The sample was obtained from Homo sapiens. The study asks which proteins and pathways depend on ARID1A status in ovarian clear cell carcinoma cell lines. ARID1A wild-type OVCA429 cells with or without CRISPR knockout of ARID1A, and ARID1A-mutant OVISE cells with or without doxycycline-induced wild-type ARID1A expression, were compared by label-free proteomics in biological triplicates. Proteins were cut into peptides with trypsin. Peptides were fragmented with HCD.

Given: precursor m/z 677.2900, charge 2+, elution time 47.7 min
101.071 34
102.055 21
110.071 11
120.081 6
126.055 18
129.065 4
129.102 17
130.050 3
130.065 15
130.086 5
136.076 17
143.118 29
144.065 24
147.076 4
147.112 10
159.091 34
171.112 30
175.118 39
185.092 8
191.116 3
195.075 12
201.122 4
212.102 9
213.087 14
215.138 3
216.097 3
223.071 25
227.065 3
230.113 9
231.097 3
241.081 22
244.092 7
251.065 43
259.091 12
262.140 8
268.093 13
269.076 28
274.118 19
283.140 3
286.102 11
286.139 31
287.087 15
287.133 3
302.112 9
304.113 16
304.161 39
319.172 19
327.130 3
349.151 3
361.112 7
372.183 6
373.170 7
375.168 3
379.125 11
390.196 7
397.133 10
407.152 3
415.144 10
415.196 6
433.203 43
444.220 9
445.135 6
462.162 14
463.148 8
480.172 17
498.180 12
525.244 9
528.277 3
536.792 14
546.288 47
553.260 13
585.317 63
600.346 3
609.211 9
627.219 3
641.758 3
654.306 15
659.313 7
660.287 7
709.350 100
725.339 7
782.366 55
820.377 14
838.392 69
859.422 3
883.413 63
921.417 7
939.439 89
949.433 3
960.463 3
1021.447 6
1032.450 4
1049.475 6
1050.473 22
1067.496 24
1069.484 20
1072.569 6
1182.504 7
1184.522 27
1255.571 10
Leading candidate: (ac)-EDQTEYLEER
Chance of being right: 99%
Modified residues: acetylation on the N-terminus; Elemental formula: C56H84N14O25; Mass error: -5.7 ppm; Explained intensity: 45%; Bond coverage: 8 of 9; Precursor neutral mass: 1352.565 Da; Stretches of unproven order: E1-D2
Peak identities: imm. Q (101.071); imm. E (102.055); imm. Y (136.076); a1+ (144.065); y1+ (175.118); int(QT-H2O) (212.102); int(TE-H2O) (213.087); int(DQ-CO) (216.097); int(QT) (230.113); int(TE) (231.097); int(DQ) (244.092); a2+ (259.091); b2-H2O+ (269.076); b2+ (287.087); y2-NH3+ (287.133); y2+ (304.161); b3-H2O+ (397.133); b3+ (415.144); y3-H2O+ (415.196); y3+ (433.203); b4-H2O+ (498.180); y8-H2O++ (525.244); y4-H2O+ (528.277); y4+ (546.288); b5-H2O+ (627.219); y5+ (709.350); y6-H2O+ (820.377); y6+ (838.392); y7+ (939.439); y8-NH3+ (1050.473); y8+ (1067.496)